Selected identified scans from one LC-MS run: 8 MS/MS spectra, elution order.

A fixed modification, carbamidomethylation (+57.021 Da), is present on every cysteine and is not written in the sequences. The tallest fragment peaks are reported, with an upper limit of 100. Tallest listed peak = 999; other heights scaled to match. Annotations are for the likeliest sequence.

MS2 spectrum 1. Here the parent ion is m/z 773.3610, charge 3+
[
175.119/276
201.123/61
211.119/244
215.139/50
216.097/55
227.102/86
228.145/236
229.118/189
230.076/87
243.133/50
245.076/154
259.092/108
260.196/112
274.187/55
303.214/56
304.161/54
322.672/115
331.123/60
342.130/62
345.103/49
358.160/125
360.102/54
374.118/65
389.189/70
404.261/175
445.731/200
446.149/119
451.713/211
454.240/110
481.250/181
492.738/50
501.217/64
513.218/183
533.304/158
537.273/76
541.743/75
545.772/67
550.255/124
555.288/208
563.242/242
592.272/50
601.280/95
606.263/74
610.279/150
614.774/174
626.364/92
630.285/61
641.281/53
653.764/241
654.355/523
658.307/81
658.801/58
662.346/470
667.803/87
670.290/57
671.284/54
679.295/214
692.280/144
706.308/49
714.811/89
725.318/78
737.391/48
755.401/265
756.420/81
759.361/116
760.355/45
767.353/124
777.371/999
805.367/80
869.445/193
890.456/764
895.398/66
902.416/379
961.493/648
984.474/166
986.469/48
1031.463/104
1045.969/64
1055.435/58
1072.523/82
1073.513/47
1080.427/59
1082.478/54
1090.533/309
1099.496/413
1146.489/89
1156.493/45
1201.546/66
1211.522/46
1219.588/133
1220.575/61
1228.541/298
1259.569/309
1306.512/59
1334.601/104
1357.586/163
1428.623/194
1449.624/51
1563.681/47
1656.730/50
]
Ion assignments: 175.119 y1, 201.123 int. TV, 211.119 b2-NH3, 216.097 int. TN, 227.102 int. PE, 228.145 b2, 229.118 int. LD, 230.076 int. ND, 245.076 int. DE, 259.092 int. EE, 303.214 y2, 322.672 y5-H2O²⁺, 331.123 int. TND, 345.103 int. NDD, 358.160 int. LDE, 360.102 int. DDE, 374.118 int. DEE, 389.189 y6²⁺, 404.261 y3, 445.731 y7²⁺, 446.149 int. TNDD, 454.240 b4, 481.250 y8²⁺, 492.738 b9²⁺, 533.304 y4, 537.273 b5-H2O, 541.743 b10-NH3²⁺, 545.772 y9²⁺, 550.255 b10²⁺, 555.288 b5, 606.263 b11-NH3²⁺, 614.774 b11²⁺, 626.364 a6, 654.355 b6, 658.801 y11-H2O²⁺, 662.346 y5, 667.803 y11²⁺, 670.290 b12-H2O²⁺, 679.295 b12²⁺, 714.811 b13²⁺, 725.318 y12²⁺, 737.391 b7-H2O, 755.401 b7, 759.361 y6-H2O, 767.353 precursor-H2O³⁺, 777.371 y6, 869.445 b8, 890.456 y7, 961.493 y8, 984.474 b9, 1045.969 y18²⁺, 1072.523 y9-H2O, 1073.513 y9-NH3, 1082.478 b10-NH3, 1090.533 y9, 1099.496 b10, 1211.522 b11-NH3, 1219.588 y10, 1228.541 b11, 1334.601 y11, 1357.586 b12, 1428.623 b13, 1449.624 y12, 1563.681 y13, 1656.730 b15
Candidate: ARPETVTNDDEEALDEETKR
Match probability: 0.99
Intensity explained: 75%; From protein: RNA-binding protein 25 (RBM25, P49756); Residues: 183-202; Residues whose order the peaks leave open: A1-R2, P3-E4

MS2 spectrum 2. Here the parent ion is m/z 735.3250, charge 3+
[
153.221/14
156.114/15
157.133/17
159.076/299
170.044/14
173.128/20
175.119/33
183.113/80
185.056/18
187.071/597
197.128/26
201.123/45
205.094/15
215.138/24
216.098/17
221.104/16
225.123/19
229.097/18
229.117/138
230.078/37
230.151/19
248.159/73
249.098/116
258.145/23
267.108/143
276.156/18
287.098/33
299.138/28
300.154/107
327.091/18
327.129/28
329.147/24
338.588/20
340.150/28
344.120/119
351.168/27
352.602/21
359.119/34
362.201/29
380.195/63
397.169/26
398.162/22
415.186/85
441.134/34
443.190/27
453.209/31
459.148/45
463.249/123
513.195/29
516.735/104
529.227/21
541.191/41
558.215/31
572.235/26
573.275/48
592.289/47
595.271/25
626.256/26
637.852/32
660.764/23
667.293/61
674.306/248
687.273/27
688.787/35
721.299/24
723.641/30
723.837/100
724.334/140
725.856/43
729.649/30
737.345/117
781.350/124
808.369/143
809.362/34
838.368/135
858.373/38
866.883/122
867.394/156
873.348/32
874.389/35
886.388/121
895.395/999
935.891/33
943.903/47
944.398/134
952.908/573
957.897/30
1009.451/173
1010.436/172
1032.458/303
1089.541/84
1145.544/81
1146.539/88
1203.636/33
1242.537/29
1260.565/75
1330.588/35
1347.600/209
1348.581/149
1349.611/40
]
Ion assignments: 159.076 a2, 187.071 b2, 201.123 int. LD-CO, 216.098 int. TN, 229.117 int. LD, 230.078 int. ND, 230.151 y2-H2O, 248.159 y2, 287.098 int. GND, 300.154 b3, 329.147 int. NDV, 344.120 int. DGGN, 362.201 y3, 397.169 b4-H2O, 415.186 b4, 453.209 int. SDLH, 463.249 y4, 516.735 y9²⁺, 529.227 b6, 573.275 y10²⁺, 592.289 y5, 674.306 y12²⁺, 723.837 y13²⁺, 724.334 y13²⁺+i, 729.649 precursor-NH3³⁺, 781.350 y14²⁺, 808.369 y7, 838.368 y15²⁺, 858.373 y16-NH3²⁺, 866.883 y16²⁺, 886.388 y17-H2O²⁺, 895.395 y8, 943.903 y18-H2O²⁺, 944.398 b10, 952.908 y18²⁺, 1009.451 y19²⁺, 1032.458 y9, 1145.544 y10, 1146.539 y10+i, 1260.565 y11, 1330.588 y12-NH3, 1347.600 y12
Candidate: GELDGGNDVSDLHSSEETNTK
Match probability: 0.99
Intensity explained: 71%; From protein: Telomere-associated protein RIF1 (RIF1, Q5UIP0); Residues: 1997-2017; Residues whose order the peaks leave open: G1-E2, S15-E16, T20-K21

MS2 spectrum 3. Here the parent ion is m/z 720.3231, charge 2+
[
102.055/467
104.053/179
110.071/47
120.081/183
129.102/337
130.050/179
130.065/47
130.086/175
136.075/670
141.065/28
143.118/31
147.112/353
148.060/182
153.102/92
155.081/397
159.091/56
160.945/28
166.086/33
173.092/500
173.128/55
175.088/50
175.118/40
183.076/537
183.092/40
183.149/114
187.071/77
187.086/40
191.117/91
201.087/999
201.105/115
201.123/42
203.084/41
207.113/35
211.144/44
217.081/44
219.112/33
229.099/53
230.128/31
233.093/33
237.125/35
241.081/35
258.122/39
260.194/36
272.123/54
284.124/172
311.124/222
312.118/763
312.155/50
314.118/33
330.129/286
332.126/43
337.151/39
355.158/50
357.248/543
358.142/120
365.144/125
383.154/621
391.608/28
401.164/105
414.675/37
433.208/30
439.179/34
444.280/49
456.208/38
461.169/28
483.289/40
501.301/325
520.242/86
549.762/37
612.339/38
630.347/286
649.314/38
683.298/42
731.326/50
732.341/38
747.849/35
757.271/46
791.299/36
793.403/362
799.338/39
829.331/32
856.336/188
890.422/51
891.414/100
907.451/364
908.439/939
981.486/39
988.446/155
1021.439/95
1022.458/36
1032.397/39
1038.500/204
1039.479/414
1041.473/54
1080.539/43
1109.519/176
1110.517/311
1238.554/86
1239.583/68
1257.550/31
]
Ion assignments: 102.055 a1, 104.053 imm. M, 129.102 y1-H2O, 130.086 y1-NH3, 136.075 imm. Y, 147.112 y1, 173.092 a2, 175.088 int. AM-CO, 183.076 b2-H2O, 183.149 int. PI-CO, 187.071 int. EG, 201.087 b2, 203.084 int. AM, 211.144 int. PI, 260.194 y2, 272.123 int. AEA, 312.118 b3-H2O, 314.118 int. EAM-H2O, 330.129 b3, 332.126 int. EAM, 357.248 y3, 383.154 b4-H2O, 401.164 b4, 444.280 y4, 483.289 y5-H2O, 501.301 y5, 520.242 y9²⁺, 612.339 y6-H2O, 630.347 y6, 793.403 y7, 890.422 y8-H2O, 891.414 y8-NH3, 908.439 y8, 1022.458 y9-NH3, 1039.479 y9, 1110.517 y10
Candidate: EAEAMN(+0.98)YEGSPIK
Match probability: 0.99
Intensity explained: 67%; From protein: Nucleophosmin (NPM1, P06748); Residues: 61-73; Residues whose order the peaks leave open: E1-A2

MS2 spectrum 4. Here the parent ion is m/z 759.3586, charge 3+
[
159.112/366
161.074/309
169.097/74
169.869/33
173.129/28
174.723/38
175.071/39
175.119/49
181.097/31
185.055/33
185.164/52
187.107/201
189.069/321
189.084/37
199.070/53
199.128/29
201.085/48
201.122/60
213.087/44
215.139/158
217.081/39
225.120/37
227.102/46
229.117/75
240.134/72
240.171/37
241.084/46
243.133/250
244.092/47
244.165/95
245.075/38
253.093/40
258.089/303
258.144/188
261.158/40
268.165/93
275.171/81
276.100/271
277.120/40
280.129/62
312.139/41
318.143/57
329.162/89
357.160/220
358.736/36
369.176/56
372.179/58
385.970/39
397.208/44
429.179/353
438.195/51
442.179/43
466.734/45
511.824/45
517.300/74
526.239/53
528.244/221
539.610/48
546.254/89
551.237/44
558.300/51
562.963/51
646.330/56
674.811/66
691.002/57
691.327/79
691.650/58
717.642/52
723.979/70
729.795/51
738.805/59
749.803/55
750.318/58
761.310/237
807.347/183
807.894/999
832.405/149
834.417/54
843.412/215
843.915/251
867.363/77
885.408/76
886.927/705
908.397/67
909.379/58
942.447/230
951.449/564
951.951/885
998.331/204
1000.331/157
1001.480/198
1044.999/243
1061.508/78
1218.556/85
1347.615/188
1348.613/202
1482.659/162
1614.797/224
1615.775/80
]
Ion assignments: 159.112 int. SV-CO, 161.074 a2, 169.097 int. AP, 187.107 int. SV, 189.069 b2, 199.070 int. ES-H2O, 201.122 int. VE-CO, 215.139 int. EL-CO, 217.081 int. ES, 225.120 int. EL-H2O, 229.117 int. VE, 240.134 int. APA, 243.133 int. EL, 258.089 b3-H2O, 258.144 y2-NH3, 268.165 int. PAV, 275.171 y2, 276.100 b3, 357.160 b4-H2O, 397.208 int. PAVE, 517.300 y4, 807.347 b16-NH3²⁺, 807.894 y14²⁺, 832.405 y7, 843.412 y15²⁺, 843.915 y15²⁺+i, 886.927 y16²⁺, 942.447 y17-H2O²⁺, 951.449 y17²⁺, 951.951 y17²⁺+i, 1347.615 y11, 1348.613 y11+i
Candidate: GMSVESAPAVEEEKGEELEQK
Match probability: 0.99
Intensity explained: 61%; From protein: TP53-binding protein 1 (TP53BP1, Q12888); Residues: 122-142; Residues whose order the peaks leave open: G1-M2, P8-V10, E11-K14, G15-E17, L18-E19, Q20-K21

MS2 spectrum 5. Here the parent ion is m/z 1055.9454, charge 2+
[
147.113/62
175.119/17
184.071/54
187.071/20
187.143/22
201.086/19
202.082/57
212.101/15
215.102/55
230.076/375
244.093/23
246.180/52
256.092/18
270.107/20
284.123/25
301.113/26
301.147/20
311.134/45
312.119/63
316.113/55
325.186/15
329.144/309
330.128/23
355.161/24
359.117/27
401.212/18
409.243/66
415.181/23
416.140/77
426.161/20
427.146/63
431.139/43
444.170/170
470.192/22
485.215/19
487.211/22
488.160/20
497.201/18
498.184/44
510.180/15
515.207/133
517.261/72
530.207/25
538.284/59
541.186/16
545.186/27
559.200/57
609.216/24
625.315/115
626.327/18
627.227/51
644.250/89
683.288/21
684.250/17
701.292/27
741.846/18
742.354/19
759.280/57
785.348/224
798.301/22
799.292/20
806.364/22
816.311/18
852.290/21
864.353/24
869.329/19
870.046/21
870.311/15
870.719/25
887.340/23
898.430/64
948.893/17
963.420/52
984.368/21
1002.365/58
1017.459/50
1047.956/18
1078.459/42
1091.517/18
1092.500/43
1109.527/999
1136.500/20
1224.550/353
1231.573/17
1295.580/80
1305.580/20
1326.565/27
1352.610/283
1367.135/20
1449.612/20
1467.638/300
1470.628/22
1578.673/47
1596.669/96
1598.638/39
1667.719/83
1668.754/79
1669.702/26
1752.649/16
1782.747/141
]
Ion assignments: 147.113 y1, 187.071 int. DA, 201.086 int. AE, 202.082 a2, 212.101 int. PN, 215.102 int. DV, 230.076 b2, 244.093 int. DGA, 246.180 y2, 284.123 int. ADP, 301.147 a3, 311.134 b3-H2O, 312.119 b3-NH3, 316.113 int. DAE, 325.186 int. PNL, 329.144 b3, 330.128 int. DVD, 359.117 int. DGAD, 409.243 y3, 415.181 int. VDAE, 426.161 b4-H2O, 427.146 b4-NH3, 431.139 int. DAED, 444.170 b4, 485.215 int. PNLC, 487.211 a5, 497.201 b5-H2O, 498.184 b5-NH3, 515.207 b5, 538.284 y4, 625.315 y5, 627.227 b6-NH3, 644.250 b6, 701.292 int. PNLCSE, 759.280 b7, 785.348 y6, 869.329 b9-H2O, 870.311 b9-NH3, 887.340 b9, 898.430 y7, 1002.365 b10, 1091.517 y9-H2O, 1092.500 y9-NH3, 1109.527 y9, 1224.550 y10, 1295.580 y11, 1352.610 y12, 1449.612 y13-H2O, 1467.638 y13, 1578.673 y14-H2O, 1596.669 y14, 1667.719 y15, 1782.747 y16
Candidate: NDVDAEDGADPNLCSEYVK
Match probability: 0.99
Intensity explained: 80%; From protein: G2/mitotic-specific cyclin-B1 (CCNB1, P14635); Residues: 154-172; Residues whose order the peaks leave open: N1-D2, P11-N12

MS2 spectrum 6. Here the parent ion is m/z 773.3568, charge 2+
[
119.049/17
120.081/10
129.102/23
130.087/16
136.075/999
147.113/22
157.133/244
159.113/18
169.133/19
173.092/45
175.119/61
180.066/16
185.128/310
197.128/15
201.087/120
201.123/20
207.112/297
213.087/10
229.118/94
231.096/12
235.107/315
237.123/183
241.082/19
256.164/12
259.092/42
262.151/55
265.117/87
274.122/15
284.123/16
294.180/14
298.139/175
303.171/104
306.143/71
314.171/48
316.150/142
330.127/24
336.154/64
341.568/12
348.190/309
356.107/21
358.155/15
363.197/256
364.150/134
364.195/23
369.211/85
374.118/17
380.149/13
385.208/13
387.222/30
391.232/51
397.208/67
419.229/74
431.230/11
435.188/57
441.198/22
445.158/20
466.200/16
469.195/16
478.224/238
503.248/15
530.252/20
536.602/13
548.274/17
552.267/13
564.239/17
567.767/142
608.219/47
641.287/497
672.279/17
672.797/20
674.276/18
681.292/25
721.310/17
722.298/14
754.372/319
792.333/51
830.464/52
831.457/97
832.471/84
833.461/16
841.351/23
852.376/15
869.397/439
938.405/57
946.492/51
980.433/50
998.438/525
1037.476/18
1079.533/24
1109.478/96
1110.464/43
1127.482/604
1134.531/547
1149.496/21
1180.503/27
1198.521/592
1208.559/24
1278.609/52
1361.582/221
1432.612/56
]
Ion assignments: 136.075 imm. Y, 157.133 a2, 173.092 int. AE-CO, 175.119 y1, 185.128 b2, 201.087 int. AE, 201.123 int. DI-CO, 207.112 int. AY-CO, 229.118 int. DI, 231.096 int. EE-CO, 235.107 int. AY, 241.082 int. EE-H2O, 259.092 int. EE, 262.151 y2, 306.143 int. AYA, 330.127 int. AEE, 348.190 b3, 356.107 int. EED-H2O, 363.197 y3, 364.150 int. YAE, 374.118 int. EED, 391.232 a4, 419.229 b4, 435.188 int. AYAE, 445.158 int. AEED, 478.224 y4, 548.274 b5, 564.239 y9²⁺, 641.287 y5, 681.292 y11²⁺, 754.372 y6, 792.333 b7, 852.376 y7-NH3, 869.397 y7, 980.433 y8-H2O, 998.438 y8, 1109.478 y9-H2O, 1110.464 y9-NH3, 1127.482 y9, 1180.503 y10-H2O, 1198.521 y10, 1361.582 y11, 1432.612 y12
Candidate: LAYAEEDIYDTSR
Match probability: 0.99
Intensity explained: 73%; From protein: Small subunit processome component 20 homolog (UTP20, O75691); Residues: 2208-2220; Residues whose order the peaks leave open: none

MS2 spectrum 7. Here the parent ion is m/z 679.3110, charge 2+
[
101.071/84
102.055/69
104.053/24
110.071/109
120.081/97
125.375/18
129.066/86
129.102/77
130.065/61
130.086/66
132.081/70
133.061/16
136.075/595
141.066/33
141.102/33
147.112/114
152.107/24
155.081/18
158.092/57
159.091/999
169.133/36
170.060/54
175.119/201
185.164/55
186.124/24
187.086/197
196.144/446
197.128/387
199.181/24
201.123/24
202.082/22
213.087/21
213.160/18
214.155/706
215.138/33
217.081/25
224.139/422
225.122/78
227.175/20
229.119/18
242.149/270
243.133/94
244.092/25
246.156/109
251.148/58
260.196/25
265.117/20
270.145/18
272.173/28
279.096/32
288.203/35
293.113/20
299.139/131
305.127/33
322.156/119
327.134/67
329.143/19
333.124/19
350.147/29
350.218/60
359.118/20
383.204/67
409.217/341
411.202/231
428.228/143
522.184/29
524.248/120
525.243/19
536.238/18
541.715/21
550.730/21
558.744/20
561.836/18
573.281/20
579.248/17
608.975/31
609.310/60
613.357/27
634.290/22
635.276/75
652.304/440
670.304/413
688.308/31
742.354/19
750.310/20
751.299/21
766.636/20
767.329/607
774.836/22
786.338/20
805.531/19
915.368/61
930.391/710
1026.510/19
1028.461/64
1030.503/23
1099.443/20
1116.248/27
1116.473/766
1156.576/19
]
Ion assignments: 101.071 a1, 136.075 imm. Y, 158.092 y1-NH3, 159.091 imm. W, 175.119 y1, 214.155 a2, 224.139 b2-H2O, 225.122 b2-NH3, 242.149 b2, 244.092 int. DQ, 246.156 y2, 279.096 int. YD, 322.156 int. WY-CO, 350.147 int. WY, 359.118 int. DQD, 409.217 y3, 411.202 b3-NH3, 428.228 b3, 522.184 int. YDQD, 524.248 y4, 558.744 y8²⁺, 573.281 b4-H2O, 634.290 y5-H2O, 635.276 y5-NH3, 652.304 y5, 670.304 precursor-H2O²⁺, 688.308 b5-H2O, 750.310 y6-NH3, 767.329 y6, 930.391 y7, 1099.443 y8-NH3, 1116.473 y8
Candidate: QLWYDQDYAR
Match probability: 0.99
Intensity explained: 68%; From protein: DNA (cytosine-5)-methyltransferase 1 (DNMT1, P26358); Residues: 866-875; Residues whose order the peaks leave open: Q1-L2

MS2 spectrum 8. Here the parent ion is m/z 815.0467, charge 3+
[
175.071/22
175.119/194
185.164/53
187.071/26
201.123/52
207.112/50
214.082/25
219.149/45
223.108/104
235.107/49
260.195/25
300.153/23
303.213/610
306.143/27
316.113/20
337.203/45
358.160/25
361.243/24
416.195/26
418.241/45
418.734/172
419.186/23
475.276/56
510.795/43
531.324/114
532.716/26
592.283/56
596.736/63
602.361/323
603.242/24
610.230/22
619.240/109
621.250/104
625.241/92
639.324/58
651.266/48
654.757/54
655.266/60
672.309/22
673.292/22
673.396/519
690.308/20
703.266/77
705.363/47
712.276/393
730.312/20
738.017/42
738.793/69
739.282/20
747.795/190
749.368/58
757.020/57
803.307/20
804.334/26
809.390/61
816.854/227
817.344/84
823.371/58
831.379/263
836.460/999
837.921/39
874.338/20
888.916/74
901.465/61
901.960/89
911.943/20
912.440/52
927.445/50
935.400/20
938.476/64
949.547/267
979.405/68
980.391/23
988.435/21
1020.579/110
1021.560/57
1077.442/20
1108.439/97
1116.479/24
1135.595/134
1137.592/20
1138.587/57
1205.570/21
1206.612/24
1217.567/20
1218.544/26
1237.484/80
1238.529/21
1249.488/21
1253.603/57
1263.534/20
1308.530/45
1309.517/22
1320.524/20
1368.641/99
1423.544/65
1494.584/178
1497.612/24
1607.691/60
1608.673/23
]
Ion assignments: 175.071 b2, 175.119 y1, 187.071 int. AD, 207.112 int. YA-CO, 214.082 b3-H2O, 235.107 int. YA, 300.153 int. DAI, 303.213 y2, 306.143 int. YAA, 316.113 int. EAD, 337.203 y6²⁺, 418.241 y3, 418.734 y7²⁺, 475.276 y8²⁺, 510.795 y9²⁺, 531.324 y4, 602.361 y5, 603.242 b6-H2O, 619.240 b11²⁺, 621.250 b6, 654.757 b12²⁺, 673.396 y6, 703.266 b13-H2O²⁺, 712.276 b13²⁺, 738.017 y19³⁺, 738.793 b14-H2O²⁺, 739.282 b14-NH3²⁺, 747.795 b14²⁺, 757.020 y20³⁺, 804.334 b15²⁺, 836.460 y7, 911.943 y16²⁺, 949.547 y8, 979.405 b9, 1020.579 y9, 1108.439 b10, 1237.484 b11, 1308.530 b12, 1423.544 b13, 1494.584 b14
Candidate: SSGPYEKDDEEADAIYAALDKR
Match probability: 0.99
Intensity explained: 65%; From protein: Pre-mRNA-processing factor 6 (PRPF6, O94906); Residues: 90-111; Residues whose order the peaks leave open: P4-E6, K7-D9

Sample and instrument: Biological source: Homo sapiens. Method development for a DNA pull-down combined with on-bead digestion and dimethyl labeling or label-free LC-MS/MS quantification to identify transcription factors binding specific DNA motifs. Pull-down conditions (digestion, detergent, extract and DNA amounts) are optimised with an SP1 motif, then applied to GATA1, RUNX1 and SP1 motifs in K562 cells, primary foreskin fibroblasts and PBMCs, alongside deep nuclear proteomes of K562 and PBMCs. Experimental condition: strain: K562; treatment: none (nuclear proteome); extract: nuclear extract, FASP digest; method: label-free, SAX fractionation; fraction: SAX pH 3. Method used for fragmentation: HCD.